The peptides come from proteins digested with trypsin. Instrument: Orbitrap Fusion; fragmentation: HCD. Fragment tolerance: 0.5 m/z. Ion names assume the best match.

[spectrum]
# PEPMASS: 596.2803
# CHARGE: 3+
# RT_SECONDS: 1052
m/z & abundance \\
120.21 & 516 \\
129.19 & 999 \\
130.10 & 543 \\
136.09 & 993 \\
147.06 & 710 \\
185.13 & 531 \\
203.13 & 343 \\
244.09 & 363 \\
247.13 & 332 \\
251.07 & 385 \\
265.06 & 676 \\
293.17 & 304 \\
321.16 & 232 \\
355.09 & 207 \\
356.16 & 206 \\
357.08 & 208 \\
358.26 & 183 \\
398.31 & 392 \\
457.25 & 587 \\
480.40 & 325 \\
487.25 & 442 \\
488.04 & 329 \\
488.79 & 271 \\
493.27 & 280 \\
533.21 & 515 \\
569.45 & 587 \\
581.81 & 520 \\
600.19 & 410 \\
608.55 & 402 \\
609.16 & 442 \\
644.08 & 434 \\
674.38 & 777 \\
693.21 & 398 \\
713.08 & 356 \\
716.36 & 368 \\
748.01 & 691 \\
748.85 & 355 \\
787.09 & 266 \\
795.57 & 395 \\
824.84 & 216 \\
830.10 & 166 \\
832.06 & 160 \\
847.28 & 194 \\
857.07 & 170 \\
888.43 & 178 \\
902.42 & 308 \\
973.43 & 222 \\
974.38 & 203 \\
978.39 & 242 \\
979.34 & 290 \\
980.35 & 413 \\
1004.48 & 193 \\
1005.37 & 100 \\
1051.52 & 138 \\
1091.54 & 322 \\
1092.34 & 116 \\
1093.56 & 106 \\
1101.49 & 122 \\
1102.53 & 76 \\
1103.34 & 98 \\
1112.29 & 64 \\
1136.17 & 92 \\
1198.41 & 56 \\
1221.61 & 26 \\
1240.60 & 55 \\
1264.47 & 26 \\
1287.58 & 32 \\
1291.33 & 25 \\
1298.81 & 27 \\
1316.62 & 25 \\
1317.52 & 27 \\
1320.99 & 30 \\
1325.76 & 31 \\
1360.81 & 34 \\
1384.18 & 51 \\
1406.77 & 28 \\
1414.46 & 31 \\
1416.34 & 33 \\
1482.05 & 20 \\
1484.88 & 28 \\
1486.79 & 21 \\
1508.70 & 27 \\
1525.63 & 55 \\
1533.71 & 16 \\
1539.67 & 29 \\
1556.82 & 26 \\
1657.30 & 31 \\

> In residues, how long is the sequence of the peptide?
Number of residues: 15.

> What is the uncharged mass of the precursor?
Neutral mass = 3 × (m/z − 1.00728) = 1785.819 Da.

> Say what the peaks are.
129.19: y1-H2O, 136.09: imm Y, 674.38: y12++, 147.06: y1, 748.01: y13++, 265.06: a2, 457.25: y4, 120.21: imm F, 487.25: y9++, 609.16: y11++, 716.36: y6, 902.42: y8, 293.17: b2, 973.43: y9, 1101.49: y10, 1102.53: y10 M+1

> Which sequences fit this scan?
  EYFMDQAGEMKPGRK	very high, 99%

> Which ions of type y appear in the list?
y1, y4, y6, y8, y9, y10, y11, y12 and y13.